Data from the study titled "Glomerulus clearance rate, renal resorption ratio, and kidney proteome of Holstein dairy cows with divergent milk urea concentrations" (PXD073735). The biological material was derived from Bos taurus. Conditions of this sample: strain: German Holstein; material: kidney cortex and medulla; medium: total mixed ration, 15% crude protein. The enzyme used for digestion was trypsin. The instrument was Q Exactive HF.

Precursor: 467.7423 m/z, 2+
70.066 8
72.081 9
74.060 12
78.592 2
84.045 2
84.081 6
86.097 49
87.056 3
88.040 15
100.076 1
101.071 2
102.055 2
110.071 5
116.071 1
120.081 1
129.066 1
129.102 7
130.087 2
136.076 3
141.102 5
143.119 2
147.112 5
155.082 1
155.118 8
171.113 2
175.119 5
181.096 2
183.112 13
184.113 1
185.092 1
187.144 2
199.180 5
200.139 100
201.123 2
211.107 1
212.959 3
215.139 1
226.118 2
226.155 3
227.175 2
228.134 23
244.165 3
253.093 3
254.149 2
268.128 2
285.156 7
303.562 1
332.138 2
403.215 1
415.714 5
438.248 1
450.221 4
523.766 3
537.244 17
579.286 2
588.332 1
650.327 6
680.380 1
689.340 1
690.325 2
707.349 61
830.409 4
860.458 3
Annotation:
- 74.060: T immonium
- 86.097: L/I immonium
- 87.056: a1
- 143.119: int IG-CO
- 171.113: int IG
- 175.119: y1
- 183.112: int LS-H2O
- 200.139: a2
- 201.123: int LS
- 211.107: b2-NH3
- 228.134: b2
- 268.128: b3-NH3
- 285.156: b3
- 332.138: y2-NH3
- 537.244: y4
- 650.327: y5
- 689.340: y6-H2O
- 690.325: y6-NH3
- 707.349: y6
Call: NIGLSTC[+71.0371]R
P(correct): 99%
PTMs: propionamide on C7 | Elemental formula: C37H67N13O13S | Intensity explained: 68% | Backbone bonds with an ion: 4 of 7 | Protein: NmrA-like family domain-containing protein 1 (NMRAL1, Q0VCN1) | Position in protein: 211-218 | Species: Bos taurus | Neutral mass: 933.470 Da